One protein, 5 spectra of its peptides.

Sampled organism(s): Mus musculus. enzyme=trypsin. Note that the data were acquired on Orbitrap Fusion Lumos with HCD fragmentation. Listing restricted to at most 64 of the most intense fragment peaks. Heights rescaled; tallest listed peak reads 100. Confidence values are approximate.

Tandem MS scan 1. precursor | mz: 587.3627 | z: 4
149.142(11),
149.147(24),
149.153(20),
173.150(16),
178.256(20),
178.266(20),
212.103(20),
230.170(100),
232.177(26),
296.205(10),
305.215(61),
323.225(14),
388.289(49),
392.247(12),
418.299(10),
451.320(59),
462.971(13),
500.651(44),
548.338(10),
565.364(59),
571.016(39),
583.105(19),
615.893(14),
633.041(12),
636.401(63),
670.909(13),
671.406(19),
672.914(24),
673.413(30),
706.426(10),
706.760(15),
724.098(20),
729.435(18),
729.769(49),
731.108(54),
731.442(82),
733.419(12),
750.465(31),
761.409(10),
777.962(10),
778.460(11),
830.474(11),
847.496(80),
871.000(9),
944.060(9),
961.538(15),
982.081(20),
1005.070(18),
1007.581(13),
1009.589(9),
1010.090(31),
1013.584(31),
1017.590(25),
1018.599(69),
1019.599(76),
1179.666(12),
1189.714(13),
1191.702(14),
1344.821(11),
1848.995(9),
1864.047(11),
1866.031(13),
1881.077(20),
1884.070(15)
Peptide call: (tmtpro)-SK(tmtpro)K(tmtpro)ENPNANK(tmtpro)
Chance of being right: 0.99
Assigned peaks: 451.320 y1; 565.364 y2; 636.401 y3; 847.496 y5; 961.538 y6; 392.247 b1; 750.465 b5(2+); 500.651 b5(3+); 571.016 b7(3+); 548.338 y2-NH3; 733.419 y4-NH3; 830.474 y5-NH3; 583.105 precursor-NH3(4+); 305.215 intact tag

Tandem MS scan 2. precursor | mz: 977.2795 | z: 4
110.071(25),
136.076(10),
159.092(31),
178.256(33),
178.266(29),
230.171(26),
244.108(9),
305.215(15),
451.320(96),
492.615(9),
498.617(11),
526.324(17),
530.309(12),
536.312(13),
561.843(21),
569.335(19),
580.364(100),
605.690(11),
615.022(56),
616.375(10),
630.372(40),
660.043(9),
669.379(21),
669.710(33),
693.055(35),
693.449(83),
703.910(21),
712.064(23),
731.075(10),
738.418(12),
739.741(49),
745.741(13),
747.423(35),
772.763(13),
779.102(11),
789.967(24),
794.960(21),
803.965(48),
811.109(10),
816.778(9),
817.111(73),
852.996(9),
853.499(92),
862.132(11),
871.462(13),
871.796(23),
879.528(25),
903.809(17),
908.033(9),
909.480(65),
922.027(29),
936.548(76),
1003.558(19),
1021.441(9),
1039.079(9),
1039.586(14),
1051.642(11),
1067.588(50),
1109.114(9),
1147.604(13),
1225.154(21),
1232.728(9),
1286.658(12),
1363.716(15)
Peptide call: (tmtpro)-GK(tmtpro)QEAHFSLVHYAGTVDYNIMGWLEK(tmtpro)
Chance of being right: 0.99
Assigned peaks: 451.320 y1; 580.364 y2; 693.449 y3; 879.528 y4; 936.548 y5; 1067.588 y6; 1051.642 b4; 526.324 b4(2+); 561.843 b5(2+); 630.372 b6(2+); 703.910 b7(2+); 747.423 b8(2+); 498.617 b8(3+); 803.965 b9(2+); 536.312 b9(3+); 853.499 b10(2+); 569.335 b10(3+); 922.027 b11(2+); 615.022 b11(3+); 1003.558 b12(2+); 669.379 b12(3+); 1039.079 b13(2+); 693.055 b13(3+); 712.064 b14(3+); 745.741 b15(3+); 1225.154 b17(2+); 817.111 b17(3+); 871.462 b18(3+); 1363.716 b19(2+); 909.480 b19(3+); 738.418 b8-H2O(2+); 794.960 b9-H2O(2+); 1109.114 b15-H2O(2+); 244.108 int(GW); 110.071 H immonium; 136.076 Y immonium; 159.092 W immonium; 305.215 intact tag; 669.710 b12(3+) iso1; 871.796 b18(3+) iso1; 1039.586 b13(2+) iso1

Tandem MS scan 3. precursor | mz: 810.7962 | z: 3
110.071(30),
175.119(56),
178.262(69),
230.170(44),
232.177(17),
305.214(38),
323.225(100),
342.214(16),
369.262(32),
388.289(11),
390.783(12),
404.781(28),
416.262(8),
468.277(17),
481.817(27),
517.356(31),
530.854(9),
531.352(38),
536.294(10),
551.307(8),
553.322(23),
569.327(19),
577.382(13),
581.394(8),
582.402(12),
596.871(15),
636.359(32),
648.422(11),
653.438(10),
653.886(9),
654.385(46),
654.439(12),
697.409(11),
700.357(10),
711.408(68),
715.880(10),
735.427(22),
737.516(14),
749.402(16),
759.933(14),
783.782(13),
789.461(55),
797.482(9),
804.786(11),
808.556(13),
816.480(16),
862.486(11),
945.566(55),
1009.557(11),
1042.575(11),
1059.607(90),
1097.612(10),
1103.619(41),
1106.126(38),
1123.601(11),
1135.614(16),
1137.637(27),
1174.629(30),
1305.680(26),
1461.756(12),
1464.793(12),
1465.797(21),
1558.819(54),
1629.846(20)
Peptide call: (tmtpro)-K(tmtpro)APGVMDNPLVM(ox)HQLR
Chance of being right: 0.99
Assigned peaks: 175.119 y1; 416.262 y3; 553.322 y4; 700.357 y5; 1009.557 y8; 1123.601 y9; 737.516 b1; 369.262 b1(2+); 808.556 b2; 404.781 b2(2+); 481.817 b4(2+); 531.352 b5(2+); 596.871 b6(2+); 654.385 b7(2+); 711.408 b8(2+); 759.933 b9(2+); 816.480 b10(2+); 536.294 y4-NH3; 636.359 y5-CH4SO; 735.427 y6-CH4SO; 945.566 y8-CH4SO; 1059.607 y9-CH4SO; 1174.629 y10-CH4SO; 1305.680 y11-CH4SO; 1461.756 y13-CH4SO; 1558.819 y14-CH4SO; 1629.846 y15-CH4SO; 789.461 precursor-CH4SO(3+); 804.786 precursor-H2O(3+); 110.071 H immonium; 305.214 intact tag

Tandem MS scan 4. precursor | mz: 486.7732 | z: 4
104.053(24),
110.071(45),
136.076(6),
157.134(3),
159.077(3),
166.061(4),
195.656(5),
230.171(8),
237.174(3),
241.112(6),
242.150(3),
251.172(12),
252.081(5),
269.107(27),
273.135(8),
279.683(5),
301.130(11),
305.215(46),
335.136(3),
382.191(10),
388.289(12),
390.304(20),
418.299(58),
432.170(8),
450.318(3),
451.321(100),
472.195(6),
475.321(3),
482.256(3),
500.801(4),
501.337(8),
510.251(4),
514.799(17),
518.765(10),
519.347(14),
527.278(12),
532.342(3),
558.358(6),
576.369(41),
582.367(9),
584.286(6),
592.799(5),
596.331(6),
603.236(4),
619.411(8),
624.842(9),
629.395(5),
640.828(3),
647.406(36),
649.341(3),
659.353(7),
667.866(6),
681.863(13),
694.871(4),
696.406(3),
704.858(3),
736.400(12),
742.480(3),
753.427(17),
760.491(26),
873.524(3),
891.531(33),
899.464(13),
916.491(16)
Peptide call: (tmtpro)-LTGAIMHYGNMK(tmtpro)
Chance of being right: 0.99
Assigned peaks: 451.321 y1; 582.367 y2; 696.406 y3; 753.427 y4; 916.491 y5; 527.278 y6(2+); 592.799 y7(2+); 649.341 y8(2+); 418.299 b1; 519.347 b2; 576.369 b3; 647.406 b4; 760.491 b5; 891.531 b6; 514.799 b7(2+); 596.331 b8(2+); 624.842 b9(2+); 681.863 b10(2+); 736.400 y4-NH3; 899.464 y5-NH3; 518.765 y6-NH3(2+); 584.286 y7-NH3(2+); 640.828 y8-NH3(2+); 704.858 y10-NH3(2+); 501.337 b2-H2O; 558.358 b3-H2O; 629.395 b4-H2O; 742.480 b5-H2O; 873.524 b6-H2O; 390.304 a1; 619.411 a4; 159.077 int(TG); 241.112 int(MH-CO); 242.150 int(GAI); 269.107 int(MH); 273.135 int(HY-CO); 301.130 int(HY); 335.136 int(YGN); 382.191 int(IMH); 432.170 int(MHY); 472.195 int(HYGN); 104.053 M immonium; 110.071 H immonium; 136.076 Y immonium; 305.215 intact tag

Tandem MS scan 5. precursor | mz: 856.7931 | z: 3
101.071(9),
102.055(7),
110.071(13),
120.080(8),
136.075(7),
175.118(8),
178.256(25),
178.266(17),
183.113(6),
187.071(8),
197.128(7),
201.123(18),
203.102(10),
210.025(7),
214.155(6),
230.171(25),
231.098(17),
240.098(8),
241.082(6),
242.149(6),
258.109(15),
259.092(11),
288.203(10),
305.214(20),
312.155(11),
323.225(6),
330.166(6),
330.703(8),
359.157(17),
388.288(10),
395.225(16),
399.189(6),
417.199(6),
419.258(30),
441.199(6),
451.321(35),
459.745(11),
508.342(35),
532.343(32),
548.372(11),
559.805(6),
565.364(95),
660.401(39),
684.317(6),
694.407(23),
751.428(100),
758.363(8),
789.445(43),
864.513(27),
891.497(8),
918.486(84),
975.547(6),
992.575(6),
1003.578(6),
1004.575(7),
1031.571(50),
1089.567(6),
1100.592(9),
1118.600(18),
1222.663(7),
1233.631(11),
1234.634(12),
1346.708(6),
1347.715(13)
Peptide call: (tmtpro)-NLQEEISDLTEQLGEGGK(tmtpro)
Chance of being right: 0.99
Assigned peaks: 451.321 y1; 508.342 y2; 565.364 y3; 694.407 y4; 751.428 y5; 864.513 y6; 992.575 y7; 1222.663 y9; 419.258 b1; 532.343 b2; 660.401 b3; 789.445 b4; 918.486 b5; 1031.571 b6; 1118.600 b7; 1233.631 b8; 1346.708 b9; 975.547 y7-NH3; 1100.592 b7-H2O; 1003.578 a6; 183.113 int(IS-H2O); 187.071 int(GE); 201.123 int(IS); 203.102 int(TE-CO); 214.155 int(LQ-CO); 231.098 int(TE); 240.098 int(QE-H2O); 241.082 int(EE-H2O); 242.149 int(LQ); 258.109 int(QE); 259.092 int(EE); 312.155 int(EIS-H2O); 330.166 int(EIS); 359.157 int(TEQ); 417.199 int(SDLT); 101.071 Q immonium; 102.055 E immonium; 305.214 intact tag; 1004.575 a6 iso1; 1234.634 b8 iso1

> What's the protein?
Myosin-6 (Myh6, Q02566).